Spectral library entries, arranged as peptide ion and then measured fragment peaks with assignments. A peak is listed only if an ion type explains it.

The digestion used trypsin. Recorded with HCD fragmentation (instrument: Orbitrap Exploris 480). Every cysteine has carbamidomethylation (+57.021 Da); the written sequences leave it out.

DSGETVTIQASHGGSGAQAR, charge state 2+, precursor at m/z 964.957
175.118 127 y1
187.071 38 int. GE
242.076 49 b3-H2O
274.102 41 int. SGE
288.119 52 int. GET
302.168 42 int. TVT
361.134 41 a4
374.213 46 y3
389.131 154 b4
472.169 271 b5-H2O
490.178 209 b5
502.272 66 y5
561.248 60 a6
571.235 255 b6-H2O
589.240 163 b6
620.313 74 y13^2
646.321 117 y7
662.306 48 b14-NH3^2
670.830 159 y14^2
672.280 234 b7-H2O
690.289 170 b7
703.348 563 y8
720.367 90 y15^2
770.890 95 y16^2
785.362 176 b8-H2O
803.374 77 b8
840.407 317 y9
863.921 51 y18^2
927.439 605 y10
931.421 37 b9
955.956 227 prec-H2O^2
998.477 677 y11
1002.473 66 b10
1109.499 98 y12-NH3
1126.532 999 y12
1208.550 53 b12-H2O
1226.551 69 b12
1239.620 339 y13
1283.575 60 b13
1323.644 50 y14-NH3
1340.664 660 y14
1439.731 94 y15
1540.774 54 y16
1541.771 75 y16 M+1
1555.677 41 b17
Posterior probability: 0.99

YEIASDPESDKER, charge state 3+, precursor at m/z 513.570
102.055 130 imm. E
136.076 999 imm. Y
175.119 382 y1
265.118 607 a2
293.113 499 b2
430.708 575 y7^2
531.736 149 y9^2
567.258 224 y10^2
623.795 150 y11^2
634.321 189 y5
679.320 98 y12-H2O^2
763.364 93 y6
860.409 492 y7
1062.486 186 y9
Posterior probability: 0.99

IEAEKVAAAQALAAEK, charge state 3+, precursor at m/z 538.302
101.071 326 imm. Q
102.055 229 imm. E
129.102 848 y1-H2O
130.086 179 y1-NH3
147.113 492 y1
215.139 999 a2
243.133 699 b2
276.155 122 y2
347.192 137 y3
398.217 232 b8-NH3^2
418.229 281 y4
428.249 174 int. AEKV
531.313 256 y5
602.350 567 y6
685.885 259 y14^2
713.386 160 y7-NH3
730.410 219 y7
741.408 165 b7
741.897 125 y15-NH3^2
750.411 266 y15^2
801.448 248 y8
872.479 250 y9
943.519 503 y10
1042.587 257 y11
Posterior probability: 0.99

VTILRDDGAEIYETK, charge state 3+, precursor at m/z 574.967
102.055 218 imm. E
129.102 270 y1-H2O
130.086 114 y1-NH3
136.076 376 imm. Y
147.113 343 y1
173.128 999 a2
183.113 114 b2-H2O
187.144 182 int. TI-CO
197.129 96 int. TI-H2O
201.123 711 b2
215.139 136 int. TI
230.149 107 y2-H2O
231.097 148 int. ET
248.160 837 y2
293.113 102 int. YE
296.197 105 b3-H2O
359.191 155 y3-H2O
377.202 190 y3
540.266 552 y4
653.349 275 y5
705.347 375 y12^2
761.889 883 y13^2
780.380 188 b14-NH3^2
782.392 191 y6
812.413 897 y14^2
941.498 171 b9
1070.540 224 b10
Posterior probability: 0.99

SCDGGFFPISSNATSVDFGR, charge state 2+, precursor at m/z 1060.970
120.081 62 imm. F
175.119 48 y1
183.149 73 int. PI-CO
211.144 74 int. PI
232.139 59 y2
248.071 35 b2
262.117 37 int. GGF
377.143 39 int. DGGF
379.206 115 y3
459.129 94 b5-H2O
494.235 80 y4
596.212 94 a6
606.190 114 b6-H2O
624.203 107 b6
680.334 74 y6
743.285 87 a7
753.266 142 b7-H2O
771.276 105 b7
852.418 53 y8
966.465 47 y9
981.423 32 b9
1053.502 109 y10
1140.526 226 y11
1253.596 50 y12
1332.667 41 y13-H2O
1350.665 999 y13
1497.731 226 y14
Posterior probability: 0.99